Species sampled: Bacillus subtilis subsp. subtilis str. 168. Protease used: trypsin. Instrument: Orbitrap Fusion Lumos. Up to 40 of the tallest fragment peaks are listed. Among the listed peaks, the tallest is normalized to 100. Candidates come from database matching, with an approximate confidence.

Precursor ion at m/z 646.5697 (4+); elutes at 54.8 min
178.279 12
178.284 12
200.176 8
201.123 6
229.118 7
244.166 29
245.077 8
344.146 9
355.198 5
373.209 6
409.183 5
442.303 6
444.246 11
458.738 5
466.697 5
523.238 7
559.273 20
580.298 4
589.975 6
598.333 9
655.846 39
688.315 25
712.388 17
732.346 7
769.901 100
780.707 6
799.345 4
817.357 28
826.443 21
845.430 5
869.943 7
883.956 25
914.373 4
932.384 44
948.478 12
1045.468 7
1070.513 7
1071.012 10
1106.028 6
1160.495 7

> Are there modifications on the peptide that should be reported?
No modifications to list.

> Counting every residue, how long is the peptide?
The peptide has 22 residues.

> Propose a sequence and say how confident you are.
KKPLEELELDDLDLDEEDAEPK
Confidence: 99%

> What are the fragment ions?
y2 (244.17) | y3 (373.21) | y4 (444.25) | y5 (559.27) | y6 (688.32) | y7 (817.36) | y7 2+ (409.18) | y8 (932.38) | y8 2+ (466.70) | y9 (1045.47) | y9 2+ (523.24) | y10 (1160.50) | b10 2+ (598.33) | b11 2+ (655.85) | b12 2+ (712.39) | b13 2+ (769.90) | b14 2+ (826.44) | b15 2+ (883.96) | b16 2+ (948.48) | b18 2+ (1070.51) | b19 2+ (1106.03) | b20 3+ (780.71) | y3-H2O (355.20) | y7-H2O (799.35) | y8-H2O (914.37) | int. LD-CO (201.12) | int. LD (229.12) | int. DE (245.08) | int. LDD (344.15) | b18 2+ isotope (1071.01)

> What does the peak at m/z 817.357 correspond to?
What appears at m/z 817.357 is y7, namely the last 7 residues (EEDAEPK), charge 1+.

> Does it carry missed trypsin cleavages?
Missed after K1; count 1.

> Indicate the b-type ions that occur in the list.
b10, b11, b12, b13, b14, b15, b16, b18, b19 and b20.